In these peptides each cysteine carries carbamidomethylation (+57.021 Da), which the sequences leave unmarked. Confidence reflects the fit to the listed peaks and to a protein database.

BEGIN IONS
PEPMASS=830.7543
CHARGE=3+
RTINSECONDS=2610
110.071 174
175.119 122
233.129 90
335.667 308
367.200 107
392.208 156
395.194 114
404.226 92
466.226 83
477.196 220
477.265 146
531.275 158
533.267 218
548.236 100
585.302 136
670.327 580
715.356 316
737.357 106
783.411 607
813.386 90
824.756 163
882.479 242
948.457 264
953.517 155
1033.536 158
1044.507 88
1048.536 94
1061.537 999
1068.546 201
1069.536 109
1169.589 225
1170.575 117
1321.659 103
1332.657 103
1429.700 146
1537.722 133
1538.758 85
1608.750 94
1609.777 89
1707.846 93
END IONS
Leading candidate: [-17.0265]-QPSVADRPNLPYTDAVIHETQR
Match confidence: very strong
Also possible: none
Modifications: cyclisation to pyroglutamate on the N-terminus | Elemental formula: C108H168N32O36 | Precursor mass error: +4.5 ppm | Bonds covered: 15 of 21 | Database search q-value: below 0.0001 | Precursor neutral mass: 2489.241 Da | Stretches of unproven order: Q1-V4, D6-R7, P8-N9, T20-Q21
Ion assignments: y1 175.119; y3 404.226; y4 533.267; y5 670.327; y5^2 335.667; y6 783.411; y6^2 392.208; y7 882.479; y8 953.517; y8^2 477.265; y9 1068.546; y10 1169.589; y10^2 585.302; y11 1332.657; y12 1429.700; y12^2 715.356; y18^2 1048.536; b4 395.194; b5 466.226; b7 737.357; b9 948.457; b10 1061.537; b10^2 531.275; b12 1321.659; b14 1537.722; b15 1608.750; b16 1707.846; b10-17 1044.507; a4 367.200; precursor-18^3 824.756; int(PYTD) 477.196; int(PYTDA) 548.236; Imm-H 110.071

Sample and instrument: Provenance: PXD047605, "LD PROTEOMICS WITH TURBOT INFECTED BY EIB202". The origin of the sample is Scophthalmus maximus. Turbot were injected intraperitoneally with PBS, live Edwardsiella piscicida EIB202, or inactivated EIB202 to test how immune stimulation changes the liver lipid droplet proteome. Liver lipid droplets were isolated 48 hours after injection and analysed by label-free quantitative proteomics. The sample: material: liver lipid droplets; time: 48 hours post-injection; treatment: PBS injection (control). Cleavage enzyme: trypsin. Acquisition: HCD on Q Exactive HF.